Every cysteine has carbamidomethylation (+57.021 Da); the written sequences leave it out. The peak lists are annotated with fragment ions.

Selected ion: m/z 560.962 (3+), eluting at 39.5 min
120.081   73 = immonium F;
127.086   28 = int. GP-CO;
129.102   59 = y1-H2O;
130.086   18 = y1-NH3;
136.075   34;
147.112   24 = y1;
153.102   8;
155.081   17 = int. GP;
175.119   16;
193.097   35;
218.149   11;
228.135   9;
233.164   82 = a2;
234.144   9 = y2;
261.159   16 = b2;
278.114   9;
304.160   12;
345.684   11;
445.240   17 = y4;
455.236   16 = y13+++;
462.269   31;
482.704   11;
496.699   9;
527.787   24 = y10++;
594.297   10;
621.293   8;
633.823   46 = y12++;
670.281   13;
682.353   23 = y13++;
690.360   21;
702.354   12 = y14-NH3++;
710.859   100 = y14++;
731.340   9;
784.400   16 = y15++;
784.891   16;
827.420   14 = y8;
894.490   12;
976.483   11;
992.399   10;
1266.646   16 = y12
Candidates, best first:
1. LFGPPDARPPSTPNSK (secure, 99%)
Mods: none | Calculated monoisotopic mass: 1679.8631 Da | Share of listed intensity explained: 67% | Cleavages seen: 9 of 15 | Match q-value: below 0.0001 | Neutral mass: 1679.864 Da | Stretches of unproven order: P5-D6, A7-R8, P9-T12, P13-N14
Another precursor seems to contribute: GYGYHGYGHPMPFAK (3+, m/z 561.26): y2 218.149, b3 278.114, y4 462.269, y6 690.360, b9 992.399

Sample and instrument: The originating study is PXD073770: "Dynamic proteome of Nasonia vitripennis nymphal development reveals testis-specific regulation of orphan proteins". This one is from Nasonia vitripennis. Digestion enzyme: trypsin. Instrument: Q Exactive HF.